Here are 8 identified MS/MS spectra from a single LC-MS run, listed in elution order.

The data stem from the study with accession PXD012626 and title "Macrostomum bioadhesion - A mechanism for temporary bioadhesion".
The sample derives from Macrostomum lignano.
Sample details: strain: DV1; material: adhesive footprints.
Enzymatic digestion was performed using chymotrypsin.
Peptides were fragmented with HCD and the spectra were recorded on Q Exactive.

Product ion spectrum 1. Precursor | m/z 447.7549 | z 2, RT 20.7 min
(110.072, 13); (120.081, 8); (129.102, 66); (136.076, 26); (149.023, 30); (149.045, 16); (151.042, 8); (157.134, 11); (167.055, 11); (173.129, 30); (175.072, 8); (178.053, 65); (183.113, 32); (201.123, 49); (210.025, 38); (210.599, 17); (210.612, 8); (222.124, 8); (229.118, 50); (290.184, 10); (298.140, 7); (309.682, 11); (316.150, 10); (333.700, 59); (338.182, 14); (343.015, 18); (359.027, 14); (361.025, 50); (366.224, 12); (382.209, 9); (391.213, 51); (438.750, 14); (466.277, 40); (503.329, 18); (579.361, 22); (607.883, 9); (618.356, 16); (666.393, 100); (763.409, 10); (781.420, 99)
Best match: IDSLKRY
P(correct): 90%
Modified residues: none
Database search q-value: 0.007
Peak labels: y2 at 338.18, y3 at 466.28, y4 at 579.36, y4^2 at 290.18, y5 at 666.39, y5^2 at 333.70, y6 at 781.42, y6^2 at 391.21, b2 at 229.12, b3 at 316.15, y6-H2O at 763.41, y6-H2O^2 at 382.21, b3-H2O at 298.14, a2 at 201.12, parent-H2O^2 at 438.75, Imm-Y at 136.08

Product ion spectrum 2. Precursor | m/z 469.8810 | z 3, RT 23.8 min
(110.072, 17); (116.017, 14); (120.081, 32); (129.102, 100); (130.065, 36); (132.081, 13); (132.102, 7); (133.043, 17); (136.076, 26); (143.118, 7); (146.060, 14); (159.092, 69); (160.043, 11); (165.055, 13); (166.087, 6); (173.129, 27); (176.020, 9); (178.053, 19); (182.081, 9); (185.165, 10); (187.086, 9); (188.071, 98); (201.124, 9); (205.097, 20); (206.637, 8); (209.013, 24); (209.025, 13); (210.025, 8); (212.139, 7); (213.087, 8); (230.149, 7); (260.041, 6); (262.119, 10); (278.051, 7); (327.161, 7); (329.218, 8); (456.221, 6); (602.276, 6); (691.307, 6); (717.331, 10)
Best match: KTVSC(cam)DSRPDGW
P(correct): 90%
Modified residues: carbamidomethylation on C5
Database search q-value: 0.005
Peak labels: y1 at 205.10, y2 at 262.12, y6 at 717.33, b2 at 230.15, b3 at 329.22, b6 at 691.31, b11^2 at 602.28, y1-H2O at 187.09, b2-H2O at 212.14, Imm-C(cam) at 133.04, Imm-W at 159.09

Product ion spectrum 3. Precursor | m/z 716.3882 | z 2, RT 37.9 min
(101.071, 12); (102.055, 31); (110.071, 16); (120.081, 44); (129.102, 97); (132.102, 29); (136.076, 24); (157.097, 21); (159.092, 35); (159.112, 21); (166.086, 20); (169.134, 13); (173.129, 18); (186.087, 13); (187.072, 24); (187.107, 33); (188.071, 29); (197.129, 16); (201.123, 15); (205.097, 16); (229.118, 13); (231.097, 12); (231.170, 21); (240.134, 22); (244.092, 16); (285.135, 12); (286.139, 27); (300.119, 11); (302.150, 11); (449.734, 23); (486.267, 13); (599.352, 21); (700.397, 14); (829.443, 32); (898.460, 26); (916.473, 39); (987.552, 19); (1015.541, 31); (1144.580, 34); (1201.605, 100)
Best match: SREILTESVEGVL
P(correct): 99%
Modified residues: none
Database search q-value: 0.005
Peak labels: y1 at 132.10, y2 at 231.17, b4 at 486.27, b5 at 599.35, b6 at 700.40, b7 at 829.44, b8 at 916.47, b9 at 1015.54, b10 at 1144.58, b11 at 1201.61, b8-H2O at 898.46, b8-H2O^2 at 449.73, a9 at 987.55, internal-VEG at 286.14, Imm-E at 102.06

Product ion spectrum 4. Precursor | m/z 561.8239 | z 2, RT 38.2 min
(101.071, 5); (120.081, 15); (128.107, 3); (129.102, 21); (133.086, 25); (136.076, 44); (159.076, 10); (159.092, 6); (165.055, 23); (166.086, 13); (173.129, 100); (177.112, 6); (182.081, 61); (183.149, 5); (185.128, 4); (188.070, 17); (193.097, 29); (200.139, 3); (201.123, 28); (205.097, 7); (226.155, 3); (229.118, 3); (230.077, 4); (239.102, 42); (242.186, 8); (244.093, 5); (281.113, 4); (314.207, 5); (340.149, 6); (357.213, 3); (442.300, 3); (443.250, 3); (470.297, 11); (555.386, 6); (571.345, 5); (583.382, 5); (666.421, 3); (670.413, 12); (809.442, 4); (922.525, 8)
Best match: LSIVLGSTIGY
P(correct): 85%
Modified residues: none
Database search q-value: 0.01
Peak labels: y1 at 182.08, y2 at 239.10, y8 at 809.44, y9 at 922.53, b2 at 201.12, b3 at 314.21, b6 at 583.38, b7 at 670.41, a2 at 173.13, a6 at 555.39, internal-VLGS at 357.21, Imm-Y at 136.08

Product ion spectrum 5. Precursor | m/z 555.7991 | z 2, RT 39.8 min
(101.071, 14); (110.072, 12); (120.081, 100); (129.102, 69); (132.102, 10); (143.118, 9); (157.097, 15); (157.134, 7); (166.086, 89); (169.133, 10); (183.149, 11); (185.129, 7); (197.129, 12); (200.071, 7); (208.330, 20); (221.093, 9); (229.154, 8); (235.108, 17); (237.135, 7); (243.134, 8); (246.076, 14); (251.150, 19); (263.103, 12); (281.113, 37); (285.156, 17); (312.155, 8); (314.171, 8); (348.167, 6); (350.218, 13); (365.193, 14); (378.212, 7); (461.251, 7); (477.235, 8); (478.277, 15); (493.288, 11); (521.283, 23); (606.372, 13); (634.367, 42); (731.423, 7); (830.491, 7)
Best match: GVQVHLPVDF
P(correct): 98%
Modified residues: none
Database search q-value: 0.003
Peak labels: y1 at 166.09, y2 at 281.11, y4 at 477.24, b2 at 157.10, b3 at 285.16, b5 at 521.28, b6 at 634.37, b7 at 731.42, b8 at 830.49, y2-H2O at 263.10, a2 at 129.10, a5 at 493.29, a6 at 606.37, internal-PV-CO at 169.13, internal-PV at 197.13, internal-VH at 237.14, internal-HL at 251.15, internal-PVD at 312.16, internal-VHL at 350.22, internal-QVH at 365.19, internal-QVHL at 478.28, Imm-Q at 101.07, Imm-H at 110.07, Imm-F at 120.08

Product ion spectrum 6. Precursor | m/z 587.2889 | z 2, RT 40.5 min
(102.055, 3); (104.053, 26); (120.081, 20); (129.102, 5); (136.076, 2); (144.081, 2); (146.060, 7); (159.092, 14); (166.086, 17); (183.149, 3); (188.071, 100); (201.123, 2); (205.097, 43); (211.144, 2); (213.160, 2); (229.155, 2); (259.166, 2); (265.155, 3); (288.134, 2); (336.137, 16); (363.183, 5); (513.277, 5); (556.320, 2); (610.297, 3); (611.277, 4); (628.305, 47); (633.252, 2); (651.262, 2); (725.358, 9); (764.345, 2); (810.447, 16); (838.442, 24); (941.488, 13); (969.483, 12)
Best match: RNLEDPLMW
P(correct): 95%
Modified residues: none
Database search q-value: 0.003
Peak labels: y1 at 205.10, y2 at 336.14, b4 at 513.28, b5 at 628.31, b6 at 725.36, b6^2 at 363.18, b7 at 838.44, b8 at 969.48, b5-H2O at 610.30, b5-NH3 at 611.28, a7 at 810.45, a8 at 941.49, internal-PL-CO at 183.15, internal-PL at 211.14, Imm-E at 102.06, Imm-M at 104.05, Imm-W at 159.09

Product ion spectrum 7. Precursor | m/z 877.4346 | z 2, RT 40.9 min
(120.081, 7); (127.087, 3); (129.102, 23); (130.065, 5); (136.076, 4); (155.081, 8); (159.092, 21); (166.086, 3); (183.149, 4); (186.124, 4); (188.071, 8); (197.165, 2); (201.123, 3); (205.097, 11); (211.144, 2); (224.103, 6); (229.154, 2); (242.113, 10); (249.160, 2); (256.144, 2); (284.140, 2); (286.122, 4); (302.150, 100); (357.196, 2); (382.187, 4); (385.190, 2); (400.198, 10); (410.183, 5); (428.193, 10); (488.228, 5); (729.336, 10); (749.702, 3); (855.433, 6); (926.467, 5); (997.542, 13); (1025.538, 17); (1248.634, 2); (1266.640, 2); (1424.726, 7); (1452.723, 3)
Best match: ARIVNGEDAVPGSWPW
P(correct): 90%
Modified residues: none
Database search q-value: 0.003
Peak labels: y1 at 205.10, y2 at 302.15, y3 at 488.23, y6 at 729.34, b8 at 855.43, b9 at 926.47, b10 at 1025.54, b13 at 1266.64, b14 at 1452.72, y2-H2O at 284.14, b13-H2O at 1248.63, a10 at 997.54, a14 at 1424.73, internal-PG-CO at 127.09, internal-PG at 155.08, internal-PGS-H2O at 224.10, internal-PGS at 242.11, internal-PGSW at 428.19, Imm-W at 159.09

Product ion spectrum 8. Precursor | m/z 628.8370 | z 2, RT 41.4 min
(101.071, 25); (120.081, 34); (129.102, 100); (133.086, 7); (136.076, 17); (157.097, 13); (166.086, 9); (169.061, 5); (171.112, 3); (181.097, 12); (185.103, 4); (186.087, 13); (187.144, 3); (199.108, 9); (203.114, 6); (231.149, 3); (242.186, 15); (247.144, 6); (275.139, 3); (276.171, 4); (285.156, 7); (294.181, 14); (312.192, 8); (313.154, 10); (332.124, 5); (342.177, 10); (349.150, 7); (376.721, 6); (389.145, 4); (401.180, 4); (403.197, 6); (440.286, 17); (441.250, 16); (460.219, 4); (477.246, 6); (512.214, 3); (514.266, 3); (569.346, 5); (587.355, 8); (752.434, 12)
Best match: GVQGYPTIKFF
P(correct): 98%
Modified residues: none
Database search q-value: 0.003
Peak labels: y1 at 166.09, y2 at 313.15, y3 at 441.25, y6 at 752.43, y6^2 at 376.72, b2 at 157.10, b3 at 285.16, b4 at 342.18, a2 at 129.10, internal-PT-CO at 171.11, internal-PT-H2O at 181.10, internal-QG at 186.09, internal-PT at 199.11, internal-IK at 242.19, internal-KF at 276.17, internal-PTI-H2O at 294.18, internal-PTI at 312.19, internal-QGY at 349.15, internal-PTIK at 440.29, internal-PTIKF at 587.36, Imm-Q at 101.07, Imm-F at 120.08, Imm-Y at 136.08